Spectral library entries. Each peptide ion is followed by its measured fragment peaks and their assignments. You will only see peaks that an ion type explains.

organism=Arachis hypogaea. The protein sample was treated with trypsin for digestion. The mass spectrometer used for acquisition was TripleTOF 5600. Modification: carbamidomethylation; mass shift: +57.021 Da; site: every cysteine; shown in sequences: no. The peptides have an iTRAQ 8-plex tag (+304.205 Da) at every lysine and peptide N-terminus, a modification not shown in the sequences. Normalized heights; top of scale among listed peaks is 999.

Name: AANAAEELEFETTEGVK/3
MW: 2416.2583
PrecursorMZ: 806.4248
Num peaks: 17
305.212 173 cleaved tag
376.250 489 b1
447.284 321 b2
451.316 999 y1
550.383 166 y2
561.324 582 b3
607.403 690 y3
632.366 182 b4
703.394 719 b5
736.437 181 y4
832.442 167 b6
837.496 236 y5
938.553 120 y6
961.498 180 b7
962.502 201 b7 M+1
1074.579 119 b8
1203.605 694 b9
Match confidence: secure

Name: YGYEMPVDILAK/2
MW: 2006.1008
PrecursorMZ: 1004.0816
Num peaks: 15
305.211 198 cleaved tag
312.157 456 internal PVD
440.277 203 a1
451.319 692 y1
468.272 806 b1
522.354 309 y2
525.301 294 b2
635.431 277 y3
688.356 337 b3
748.526 198 y4
817.416 598 b4
948.457 999 b5
1059.661 672 y7
1259.593 647 b8
1372.676 264 b9
Match confidence: secure

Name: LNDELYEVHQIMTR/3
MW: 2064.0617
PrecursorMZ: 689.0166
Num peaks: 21
110.072 592 immonium H
136.077 999 immonium Y
175.118 344 y1
293.111 209 internal YE
393.213 381 y6 2+
418.297 471 b1
520.284 505 y4
630.339 208 b3-NH3
631.331 310 y5-NH3
647.358 483 b3
648.360 552 y5
776.400 780 b4
785.420 913 y6
884.472 493 y7
889.478 987 b5
1013.519 276 y8
1052.576 229 b6
1176.593 484 y9
1181.606 345 b7
1280.662 325 b8
1417.723 228 b9
Match confidence: secure